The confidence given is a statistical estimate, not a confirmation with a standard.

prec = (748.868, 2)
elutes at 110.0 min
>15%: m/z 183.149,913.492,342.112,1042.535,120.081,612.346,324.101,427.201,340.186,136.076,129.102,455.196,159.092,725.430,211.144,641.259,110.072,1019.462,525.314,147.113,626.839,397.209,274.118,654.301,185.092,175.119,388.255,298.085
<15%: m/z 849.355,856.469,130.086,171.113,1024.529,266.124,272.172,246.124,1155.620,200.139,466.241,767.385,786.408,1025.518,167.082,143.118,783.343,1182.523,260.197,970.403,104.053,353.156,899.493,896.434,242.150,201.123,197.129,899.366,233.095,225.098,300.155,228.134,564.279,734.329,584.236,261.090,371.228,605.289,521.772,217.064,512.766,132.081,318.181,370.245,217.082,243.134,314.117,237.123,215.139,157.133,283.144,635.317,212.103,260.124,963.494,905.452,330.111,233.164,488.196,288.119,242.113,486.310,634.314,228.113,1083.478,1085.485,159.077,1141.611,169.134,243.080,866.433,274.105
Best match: C(pyrocam)TPIEGMLSHQLK (fair, 75%)
Measured neutral mass: 1495.721 Da
Ion assignments: 104.053 -> M immonium, 110.072 -> H immonium, 129.102 -> y1-18, 130.086 -> y1-17, 147.113 -> y1, 183.149 -> internal-PI-28, 201.123 -> internal-LS, 211.144 -> internal-PI, 215.139 -> internal-IE-28, 217.064 -> a2, 225.098 -> internal-SH, 242.150 -> internal-QL, 243.134 -> internal-IE, 260.197 -> y2, 266.124 -> internal-HQ, 300.155 -> internal-IEG, 314.117 -> a3, 324.101 -> b3-18, 340.186 -> internal-PIE, 342.112 -> b3, 353.156 -> internal-SHQ, 370.245 -> y3-18, 371.228 -> y3-17, 388.255 -> y3, 397.209 -> internal-PIEG, 427.201 -> a4, 455.196 -> b4, 466.241 -> internal-LSHQ, 512.766 -> y9-18^2+, 521.772 -> y9^2+, 525.314 -> y4, 584.236 -> b5, 612.346 -> y5, 626.839 -> y11^2+, 641.259 -> b6, 725.430 -> y6, 856.469 -> y7, 913.492 -> y8, 1024.529 -> y9-18, 1042.535 -> y9, 1155.620 -> y10

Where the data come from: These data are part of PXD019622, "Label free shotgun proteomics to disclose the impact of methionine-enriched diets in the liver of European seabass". The sample is from Dicentrarchus labrax. The sample: material: liver; time: 85 days of feeding. Protein cleavage by trypsin. The peptides were measured on Q Exactive.